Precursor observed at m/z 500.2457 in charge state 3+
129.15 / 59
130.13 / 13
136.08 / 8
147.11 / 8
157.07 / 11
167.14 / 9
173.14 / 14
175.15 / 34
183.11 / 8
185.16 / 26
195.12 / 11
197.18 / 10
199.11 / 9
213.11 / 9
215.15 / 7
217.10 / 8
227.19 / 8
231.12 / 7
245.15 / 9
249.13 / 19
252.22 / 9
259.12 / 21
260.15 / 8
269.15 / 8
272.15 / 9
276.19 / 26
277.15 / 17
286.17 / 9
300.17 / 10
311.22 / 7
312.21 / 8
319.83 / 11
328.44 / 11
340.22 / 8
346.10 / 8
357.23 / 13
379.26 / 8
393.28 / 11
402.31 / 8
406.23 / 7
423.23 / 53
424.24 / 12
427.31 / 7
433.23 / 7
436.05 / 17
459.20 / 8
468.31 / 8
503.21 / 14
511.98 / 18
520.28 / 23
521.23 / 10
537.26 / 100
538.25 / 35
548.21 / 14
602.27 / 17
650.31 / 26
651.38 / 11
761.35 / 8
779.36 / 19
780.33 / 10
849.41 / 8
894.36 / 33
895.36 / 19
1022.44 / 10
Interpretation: M[Oxidation]ESLKDEINFTR
Estimated confidence: 0.99
Mods: oxidation on M1
Calculated mass: 1497.7133 Da
Matched intensity: 54%
Backbone bonds with an ion: 8 of 11
Taxon: Mus musculus
Observed mass: 1497.715 Da
Residues the ladder does not order: M1-L4
Matched peaks: 537.26 [y4], 423.23 [y3], 538.25 [y4 13C], 175.15 [y1], 894.36 [y7], 276.19 [y2], 650.31 [y5], 520.28 [y4-NH3], 259.12 [y2-NH3 or b2-H2O], 895.36 [y7 13C], 779.36 [y6], 249.13 [a2], 511.98 [y8²⁺], 424.24 [y3 13C], 651.38 [y5 13C], 157.07 [y1-H2O], 780.33 [y6 13C], 521.23 [y4-NH3 13C], 1022.44 [y8], 761.35 [y6-H2O], 346.10 [b3-H2O], 459.20 [b4-H2O], 269.15 [y4²⁺], 849.41 [b7], 406.23 [y3-NH3]

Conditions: In terms of species, the sample is from Mus musculus. Note that the instrument was Orbitrap Fusion Lumos. The fragment scans are low resolution (about ±0.5 m/z).